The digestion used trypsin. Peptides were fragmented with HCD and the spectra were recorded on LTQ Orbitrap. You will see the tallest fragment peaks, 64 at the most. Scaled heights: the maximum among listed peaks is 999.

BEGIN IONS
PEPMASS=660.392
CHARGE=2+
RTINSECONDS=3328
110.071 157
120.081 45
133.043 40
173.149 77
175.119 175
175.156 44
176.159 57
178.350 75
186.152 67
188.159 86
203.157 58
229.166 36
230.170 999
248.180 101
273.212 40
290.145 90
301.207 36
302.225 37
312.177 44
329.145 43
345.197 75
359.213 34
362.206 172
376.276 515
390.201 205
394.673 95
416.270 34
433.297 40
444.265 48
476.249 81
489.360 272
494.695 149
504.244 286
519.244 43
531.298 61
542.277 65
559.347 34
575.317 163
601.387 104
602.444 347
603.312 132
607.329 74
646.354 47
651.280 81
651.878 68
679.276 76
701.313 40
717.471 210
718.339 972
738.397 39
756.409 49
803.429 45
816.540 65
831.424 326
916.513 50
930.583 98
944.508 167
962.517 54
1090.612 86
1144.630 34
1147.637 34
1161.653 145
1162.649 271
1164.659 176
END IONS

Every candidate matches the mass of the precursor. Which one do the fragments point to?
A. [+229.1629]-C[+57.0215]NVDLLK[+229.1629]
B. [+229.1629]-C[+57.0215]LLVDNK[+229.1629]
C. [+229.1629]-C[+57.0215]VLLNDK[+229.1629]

Answer: A

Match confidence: near certain
Peak assignments: C(cam) immonium (133.04), tag ion (230.17), int(NVD) (329.15), a1 (362.21), y1 (376.28), b1 (390.20), a2 (476.25), y2 (489.36), b2 (504.24), a3 (575.32), y3 (602.44), b3 (603.31), precursor-NH3²⁺ (651.88), b4-NH3 (701.31), y4 (717.47), b4 (718.34), a5 (803.43), y5 (816.54), b5 (831.42), a6 (916.51), y6 (930.58), b6 (944.51)